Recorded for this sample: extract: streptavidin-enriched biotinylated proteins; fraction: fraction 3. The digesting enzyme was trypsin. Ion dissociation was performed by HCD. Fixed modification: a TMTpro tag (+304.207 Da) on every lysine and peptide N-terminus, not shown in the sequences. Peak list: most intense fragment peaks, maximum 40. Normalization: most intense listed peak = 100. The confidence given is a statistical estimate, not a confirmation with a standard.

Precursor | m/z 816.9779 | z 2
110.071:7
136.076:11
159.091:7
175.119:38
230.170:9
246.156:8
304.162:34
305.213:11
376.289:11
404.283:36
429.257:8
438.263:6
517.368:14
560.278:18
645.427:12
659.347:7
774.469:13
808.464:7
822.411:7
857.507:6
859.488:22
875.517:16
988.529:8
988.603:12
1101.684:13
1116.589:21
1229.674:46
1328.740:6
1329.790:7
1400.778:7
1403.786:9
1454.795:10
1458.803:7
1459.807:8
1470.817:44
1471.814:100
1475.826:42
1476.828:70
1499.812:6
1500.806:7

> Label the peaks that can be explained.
{"y1": 175.12, "y2": 304.16, "tag ion": 305.21, "a1": 376.29, "b1": 404.28, "b2": 517.37, "b3": 645.43, "b4": 774.47, "prec-NH3^2+": 808.46, "b5-H2O": 857.51, "y7": 859.49, "b5": 875.52, "y8": 988.53, "b6": 988.60, "b7": 1101.68, "y9": 1116.59, "y10": 1229.67, "b9": 1329.79}

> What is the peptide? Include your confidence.
VLQETILVEER (almost certain)